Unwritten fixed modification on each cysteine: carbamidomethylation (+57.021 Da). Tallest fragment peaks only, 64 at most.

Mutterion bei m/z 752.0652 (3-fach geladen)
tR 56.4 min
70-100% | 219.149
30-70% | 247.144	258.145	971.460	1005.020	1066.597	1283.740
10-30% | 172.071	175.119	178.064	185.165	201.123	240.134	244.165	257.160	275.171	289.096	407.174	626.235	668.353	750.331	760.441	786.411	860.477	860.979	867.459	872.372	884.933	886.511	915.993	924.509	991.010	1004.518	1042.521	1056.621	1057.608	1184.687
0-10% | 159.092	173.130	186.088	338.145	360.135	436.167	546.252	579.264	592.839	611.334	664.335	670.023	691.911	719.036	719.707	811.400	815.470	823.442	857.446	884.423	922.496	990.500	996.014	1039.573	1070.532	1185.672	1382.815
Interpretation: VFCQAEHVVQGIAGRDVIQK (high, 99%)
Elemental formula: C98H160N30O29S; Precursor mass error: +2.2 ppm; Intensity explained: 61%; Bonds covered: 13 of 19; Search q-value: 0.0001; From protein: Alpha-2-macroglobulin domain-containing protein (DPMN_187017, A0A9D4DPQ8); Position in protein: 697-716; Protein's organism: Dreissena polymorpha; Order not shown by the fragments: A5-E6, G11-I12, G14-D16, V17-I18, Q19-K20
Explained peaks:
  186.088 int. QG
  219.149 a2
  244.165 y4^2
  247.144 b2
  257.160 y2-H2O
  258.145 y2-NH3
  275.171 y2
  289.096 int. CQ
  338.145 int. AEH
  360.135 int. CQA
  407.174 b3
  436.167 int. FCQ
  592.839 y11^2
  691.911 y13^2
  719.036 y19^3
  760.441 y14^2
  815.470 y7
  860.477 y16^2
  860.979 y16^2 13C
  872.372 b7
  884.423 b16^2
  886.511 y8
  915.993 y17-NH3^2
  924.509 y17^2
  990.500 b18^2
  991.010 b18^2 13C
  996.014 y18-NH3^2
  1004.518 y18^2
  1005.020 y18^2 13C
  1039.573 y10-NH3
  1056.621 y10
  1184.687 y11
  1283.740 y12
  1382.815 y13

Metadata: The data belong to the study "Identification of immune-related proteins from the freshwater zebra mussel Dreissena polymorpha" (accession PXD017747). Taxonomy: Dreissena polymorpha. Proteins were subjected to digestion with trypsin. The instrument was Q Exactive HF.